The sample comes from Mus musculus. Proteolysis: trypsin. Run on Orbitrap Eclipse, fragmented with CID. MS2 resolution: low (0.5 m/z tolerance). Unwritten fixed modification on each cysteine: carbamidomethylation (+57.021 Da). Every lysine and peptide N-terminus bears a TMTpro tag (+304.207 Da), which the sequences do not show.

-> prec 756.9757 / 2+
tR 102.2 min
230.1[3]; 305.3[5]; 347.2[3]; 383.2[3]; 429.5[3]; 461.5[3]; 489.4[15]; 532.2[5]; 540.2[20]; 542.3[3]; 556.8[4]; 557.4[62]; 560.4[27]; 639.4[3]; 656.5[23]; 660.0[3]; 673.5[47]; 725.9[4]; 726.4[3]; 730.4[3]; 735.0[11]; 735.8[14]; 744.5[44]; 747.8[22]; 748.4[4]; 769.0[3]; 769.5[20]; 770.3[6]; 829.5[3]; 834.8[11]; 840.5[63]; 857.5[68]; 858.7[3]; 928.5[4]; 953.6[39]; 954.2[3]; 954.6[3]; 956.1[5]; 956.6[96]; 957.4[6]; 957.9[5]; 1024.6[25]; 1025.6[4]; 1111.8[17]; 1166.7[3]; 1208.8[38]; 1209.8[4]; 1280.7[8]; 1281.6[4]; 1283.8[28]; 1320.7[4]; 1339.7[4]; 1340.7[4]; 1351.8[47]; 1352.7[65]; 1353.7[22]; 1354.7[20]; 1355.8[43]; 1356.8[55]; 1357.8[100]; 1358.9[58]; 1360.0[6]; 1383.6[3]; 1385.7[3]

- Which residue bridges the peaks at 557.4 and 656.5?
  The spacing of 99.1 matches valine (V), whose residue mass is 99.1.

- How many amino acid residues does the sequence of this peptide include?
  Residue count: 12.

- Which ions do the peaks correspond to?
  347.2 is y3 +TAR; 557.4 is y5 +PL; 656.5 is y6 +V; 769.5 is y7 +L; 840.5 is y8 +A; 953.6 is y9 +L; 1024.6 is y10 +A; 1111.8 is y11 +S; 489.4 is b2 +PS; 560.4 is b3 +A; 673.5 is b4 +L; 744.5 is b5 +A; 857.5 is b6 +L; 956.6 is b7 +V; 1166.7 is b9 +PL; 540.2 is y5-NH3; 639.4 is y6-NH3; 542.3 is b3-H2O; 726.4 is b5-H2O; 532.2 is a3; 829.5 is a6; 928.5 is a7; 747.8 is p-H2O++; 770.3 is y7 iso1; 858.7 is b6 iso1; 1025.6 is y10 iso1

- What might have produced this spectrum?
  PSALALVPLTAR, 99%

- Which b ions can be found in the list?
  b2, b3, b4, b5, b6, b7 and b9.

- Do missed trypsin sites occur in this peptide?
  There are none.

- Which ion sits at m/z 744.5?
  m/z 744.5 is labelled b5, which refers to the first 5 residues (PSALA), charge 1+.

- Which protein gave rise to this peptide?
  Coiled-coil domain-containing protein 177 (Ccdc177, Q3UHB8), residues 289 to 300.